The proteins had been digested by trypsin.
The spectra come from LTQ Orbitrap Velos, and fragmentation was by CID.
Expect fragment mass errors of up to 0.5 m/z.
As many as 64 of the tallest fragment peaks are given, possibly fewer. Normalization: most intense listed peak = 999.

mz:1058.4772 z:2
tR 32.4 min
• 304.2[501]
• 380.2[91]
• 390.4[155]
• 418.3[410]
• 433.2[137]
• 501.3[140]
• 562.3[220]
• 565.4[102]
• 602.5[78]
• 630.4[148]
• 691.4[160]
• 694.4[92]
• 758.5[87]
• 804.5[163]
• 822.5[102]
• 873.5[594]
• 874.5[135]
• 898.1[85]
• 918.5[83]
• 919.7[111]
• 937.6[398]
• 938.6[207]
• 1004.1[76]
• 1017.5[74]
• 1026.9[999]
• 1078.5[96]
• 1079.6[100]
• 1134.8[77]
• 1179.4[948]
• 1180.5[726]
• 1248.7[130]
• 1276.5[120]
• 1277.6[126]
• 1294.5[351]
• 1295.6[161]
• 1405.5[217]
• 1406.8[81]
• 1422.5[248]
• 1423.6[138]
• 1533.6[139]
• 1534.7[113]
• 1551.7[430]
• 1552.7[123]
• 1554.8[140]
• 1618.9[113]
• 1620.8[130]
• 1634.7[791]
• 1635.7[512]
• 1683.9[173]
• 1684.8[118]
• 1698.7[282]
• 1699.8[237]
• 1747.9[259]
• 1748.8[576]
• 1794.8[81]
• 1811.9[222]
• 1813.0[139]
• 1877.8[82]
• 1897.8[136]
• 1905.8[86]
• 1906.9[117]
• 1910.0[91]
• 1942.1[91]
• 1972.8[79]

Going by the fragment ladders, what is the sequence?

Neutral precursor mass: 2114.940 Da, from m/z 1058.4772 at charge 2+.

Stepping through the y ions from the C-terminus, beginning from water plus a proton (19.018):
y2 304.2: +285.2 = a gap consistent with E + R, or V + W
y3 433.2: +129.0 = E
y4 562.3: +129.1 = E
y5 691.4: +129.1 = E
y7 918.5: +227.1 = a gap consistent with A + R, or L/I + N, or Q + V
y8 1078.5: +160.0 = C(+57.02)
y9 1179.4: +100.9 = T
y10 1294.5: +115.1 = D
y11 1422.5: +128.0 = Q
y12 1551.7: +129.2 = E
y13 1698.7: +147.0 = possibly F, or M(+15.99)
What remains between the final y ion and the whole peptide (MH+)? 417.2 = L/I with the terminal +304.21

b ions read from the N-terminal end; the starting point is a proton (1.007):
b1 418.3: +417.3 = L/I with the terminal +304.21
b2 565.4: +147.1 = possibly F, or M(+15.99)
b3 694.4: +129.0 = E
b4 822.5: +128.1 = Q
b5 937.6: +115.1 = D
b ion 1554.8: +617.2 = a gap, left open
b ion 1683.9: +129.1 = E
b ion 1942.1: +258.2 = possibly E + E
Between the last b ion and the whole peptide (MH+ - H2O): 155.8 = R

From b 1942.1, y 304.2 and the neutral mass: 129.3 = E

Reading, N- to C-terminus: (itraq8)-L[gap 147.1]EQDTC(cam)[gap 227.1]EEEER (unresolved stretches are given as masses). I and L are not distinguished.

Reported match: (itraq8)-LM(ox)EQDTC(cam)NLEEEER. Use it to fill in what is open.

M(ox) accounts for the 147.1 gap (calc. 147.035).
NL accounts for the 227.1 gap (calc. 227.127).
Total: 2114.940 Da calculated, 2114.940 Da from the precursor.

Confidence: 0.99
Matched peaks: 1179.4 [y9]; 1180.5 [y9 isotope]; 304.2 [y2]; 1551.7 [y12]; 418.3 [b1]; 937.6 [b5]; 1294.5 [y10]; 1698.7 [y13]; 1422.5 [y11]; 1699.8 [y13 isotope]; 562.3 [y4]; 1405.5 [y11-17]; 938.6 [b5 isotope]; 1683.9 [b11]; 804.5 [y6 or b4-18]; 691.4 [y5]; 390.4 [a1]; 1554.8 [b10]; 1533.6 [y12-18]; 1423.6 [y11 isotope]; 433.2 [y3]; 1277.6 [y10-17]; 1552.7 [y12 isotope]; 1276.5 [y10-18]; 1684.8 [b11 isotope]; 1534.7 [y12-18 isotope]; 919.7 [b5-18]; 822.5 [b4]; 565.4 [b2]; 1078.5 [y8]; 694.4 [b3]; 1942.1 [b13]; 918.5 [y7]; 1794.8 [b12-18]